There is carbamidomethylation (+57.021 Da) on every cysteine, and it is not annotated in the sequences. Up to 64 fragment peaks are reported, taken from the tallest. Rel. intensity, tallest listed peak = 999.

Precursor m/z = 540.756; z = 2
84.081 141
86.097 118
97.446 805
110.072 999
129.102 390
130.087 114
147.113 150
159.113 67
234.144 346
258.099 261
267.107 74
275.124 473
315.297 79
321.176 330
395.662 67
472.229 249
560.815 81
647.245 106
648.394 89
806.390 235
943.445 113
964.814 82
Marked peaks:
147.113,y1+ +K
234.144,y2+ +S
321.176,y3+ +S
806.390,y7+
943.445,y8+ +H
472.229,y8++
275.124,b2+ +HH
267.107,b4++ +EE
647.245,b5+ +N
129.102,y1-H2O+
130.087,y1-NH3+
258.099,b4-H2O++
84.081,immonium K-NH3
86.097,immonium L/I
110.072,immonium H
Suggested sequence: HHEENISSK
Probability correct: 0.99
Next best: n/a
Theoretical neutral mass: 1079.4996 Da
Explained intensity: 76%
Bonds covered: 7 of 8
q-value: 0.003
From protein: Spectrin alpha chain, non-erythrocytic 1 (Sptan1, P16546)
Residues: 1942-1950
Specificity: one end was not made by the enzyme

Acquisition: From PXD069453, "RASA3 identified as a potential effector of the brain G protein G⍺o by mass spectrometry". The sample comes from Mus musculus. The sample: material: whole brain lysate immunoprecipitate; treatment: anti-Gαo IP, GDP; dose: 100 µM nucleotide; extract: gel plug in-gel tryptic digest. Digest: trypsin. Peptides were fragmented with HCD and the spectra were recorded on Q Exactive Plus.